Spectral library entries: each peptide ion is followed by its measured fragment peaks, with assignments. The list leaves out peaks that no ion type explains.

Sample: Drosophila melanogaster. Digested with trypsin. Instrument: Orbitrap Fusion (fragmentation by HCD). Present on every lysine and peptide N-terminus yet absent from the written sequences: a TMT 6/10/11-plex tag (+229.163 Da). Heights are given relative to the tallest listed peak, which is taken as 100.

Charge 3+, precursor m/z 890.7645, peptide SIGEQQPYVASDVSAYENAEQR
136.075 7 immonium Y
158.092 2 y1-NH3
175.119 8 y1
187.071 2 GE internal
230.170 8 intact tag
233.128 32 PY-CO internal
256.092 3 ASD-H2O internal
257.124 2 QQ internal
261.123 22 PY internal
274.103 3 ASD internal
286.150 4 y2-NH3
293.112 2 YE internal
297.118 3 GEQ-H2O internal
303.177 15 y2
315.129 3 GEQ internal
317.201 5 b1
360.191 9 PYV internal
373.171 2 VASD internal
402.290 3 a2
430.285 16 b2
431.228 4 PYVA internal
432.218 3 y3
487.306 14 b3
503.256 5 y4
588.354 6 a4
600.272 3 y5-NH3
616.349 38 b4
617.299 14 y5
633.286 3 PYVASD internal
716.412 7 a5
726.397 2 b5-H2O
744.407 37 b5
746.341 10 y6
844.471 16 a6
854.456 3 b6-H2O
855.437 3 b6-NH3
872.465 100 b6
909.404 21 y7
980.441 16 y8
1049.463 2 y9-H2O
1067.472 36 y9
1104.586 4 a8
1115.554 2 b8-NH3
1132.581 12 b8
1166.540 16 y10
1231.650 4 b9
1281.568 7 y11
1368.599 13 y12
1421.625 2 y13-H2O
1439.635 15 y13
1538.704 5 y14
1798.820 2 y16
Assignment confidence: 99%

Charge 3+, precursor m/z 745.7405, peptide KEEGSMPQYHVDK
136.076 9 immonium Y
198.124 6 PQ-CO internal
209.140 13 HV-CO internal
226.119 27 PQ internal
230.170 63 intact tag
237.135 10 HV internal
273.135 8 YH-CO internal
301.130 16 YH internal
358.739 5 b2^2
364.219 28 y4^2
376.276 92 y1
389.182 10 PQY internal
423.260 9 b3^2
445.751 7 y5^2
451.771 10 b4^2
486.282 9 b5-H2O^2
491.303 94 y2
495.287 50 b5^2
526.241 6 PQYH internal
551.803 6 b6-H2O^2
552.304 6 b6-H2O^2 isotope
558.306 17 y7^2
560.808 50 b6^2
587.429 14 b1
590.372 100 y3
609.334 11 b7^2
673.364 54 b8^2
673.865 58 b8^2 isotope
716.471 10 b2
727.431 63 y4
754.895 12 b9^2
755.397 19 b9^2 isotope
823.425 6 b10^2
823.927 12 b10^2 isotope
845.515 11 b3
890.495 29 y5
902.536 10 b4
961.573 21 a5
971.557 9 b5-H2O
989.568 37 b5
1018.553 5 y6
1092.613 25 a6
1115.606 16 y7
1120.608 33 b6
1317.726 5 a8
1318.728 6 a8 isotope
1345.720 13 b8
Assignment confidence: 99%

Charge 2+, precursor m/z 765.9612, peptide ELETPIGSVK
230.170 100 intact tag
331.218 22 a1
359.213 51 b1
376.276 38 y1
444.302 8 a2
472.297 18 b2
475.344 53 y2
562.377 12 y3
573.347 10 a3
601.340 45 b3
619.398 28 y4
674.393 9 a4
684.377 6 b4-H2O
702.388 33 b4
732.482 5 y5
756.957 5 precursor-H2O^2
829.536 47 y6
884.531 4 a6
912.525 8 b6
930.583 14 y7
969.547 4 b7
1038.568 3 b8-H2O
1056.579 6 b8
1059.626 6 y8
1172.711 6 y9
Assignment confidence: 99%

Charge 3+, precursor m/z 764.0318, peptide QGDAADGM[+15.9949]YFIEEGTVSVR
120.081 33 immonium F
136.076 58 immonium Y
158.092 3 y1-NH3
175.119 17 y1
187.107 3 VS internal
215.139 3 IE-CO internal
230.170 10 intact tag
233.165 11 FI-CO internal
243.134 4 IE internal
257.160 3 y2-NH3
261.159 4 FI internal
274.187 5 y2
283.144 9 YF-CO internal
311.139 5 YF internal
316.113 21 EEG internal
344.192 5 y3-NH3
358.228 7 b1
361.219 16 y3
460.287 8 y4
530.277 24 b3
561.335 9 y5
600.346 3 y6-H2O
601.313 22 b4
618.356 46 y6
672.351 11 b5
729.388 6 y7-H2O
747.399 37 y7
787.378 31 b6
844.399 100 b7
858.431 11 y8-H2O
876.442 65 y8
971.516 3 y9-H2O
989.525 40 y9
1136.594 25 y10
1299.657 8 y11
Assignment confidence: 99%

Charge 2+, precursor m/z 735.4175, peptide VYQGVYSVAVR
136.076 16 immonium Y
143.118 4 VA-CO internal
158.092 7 y1-NH3
171.113 4 VA internal
175.119 39 y1
230.170 100 intact tag
257.160 7 y2-NH3
292.128 4 YQ internal
301.243 32 a1
328.197 6 y3-NH3
329.238 41 b1
345.223 5 y3
349.150 4 YQG internal
464.306 5 a2
492.300 17 b2
531.323 5 y5
592.365 4 a3
620.359 14 b3
677.381 25 b4
694.387 8 y6
726.907 5 precursor-NH3^2
748.453 9 a5
776.449 33 b5
793.458 4 y7
850.477 19 y8
939.512 15 b6
961.510 5 y9-NH3
978.534 19 y9
1008.532 12 b7-H2O
1026.543 20 b7
1107.603 5 b8-H2O
1125.614 6 b8
1141.597 52 y10
1196.649 9 b9
Assignment confidence: 99%

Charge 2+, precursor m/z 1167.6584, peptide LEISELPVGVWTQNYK
230.169 100 intact tag
315.258 14 a1
343.254 14 b1
376.274 45 y1
472.296 68 b2
539.338 32 y2
585.380 28 b3
644.416 10 a4
653.381 15 y3
672.412 30 b4
773.458 30 a5
783.445 11 b5-H2O
801.454 99 b5
882.486 28 y5
914.536 53 b6
1068.567 12 y6
Assignment confidence: 99%